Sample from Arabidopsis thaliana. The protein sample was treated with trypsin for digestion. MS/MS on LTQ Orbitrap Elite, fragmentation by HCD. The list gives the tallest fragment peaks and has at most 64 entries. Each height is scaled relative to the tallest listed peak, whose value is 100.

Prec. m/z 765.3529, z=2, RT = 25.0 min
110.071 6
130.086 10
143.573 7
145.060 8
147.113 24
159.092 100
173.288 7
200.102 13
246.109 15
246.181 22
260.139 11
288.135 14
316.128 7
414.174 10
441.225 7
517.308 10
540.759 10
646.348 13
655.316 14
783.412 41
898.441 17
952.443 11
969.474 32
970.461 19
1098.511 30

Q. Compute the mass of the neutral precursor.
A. First m/z − 1.00728, then × 2: 1528.691 Da.

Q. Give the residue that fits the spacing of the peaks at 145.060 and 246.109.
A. The difference is 101.049, which corresponds to threonine (T), residue mass 101.048.

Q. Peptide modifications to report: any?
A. No, none.

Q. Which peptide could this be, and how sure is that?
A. SGTWEADHERDVK
Est. probability: 99%

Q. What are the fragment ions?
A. 110.071 is immonium H; 130.086 is y1-NH3; 145.060 is b2; 147.113 is y1; 159.092 is immonium W; 246.109 is b3; 246.181 is y2; 260.139 is internal TW-CO; 288.135 is internal TW; 316.128 is internal WE; 414.174 is b4-H2O; 517.308 is y4; 540.759 is y9-H2O²⁺; 646.348 is y5; 783.412 is y6; 898.441 is y7; 952.443 is y8-NH3; 969.474 is y8; 1098.511 is y9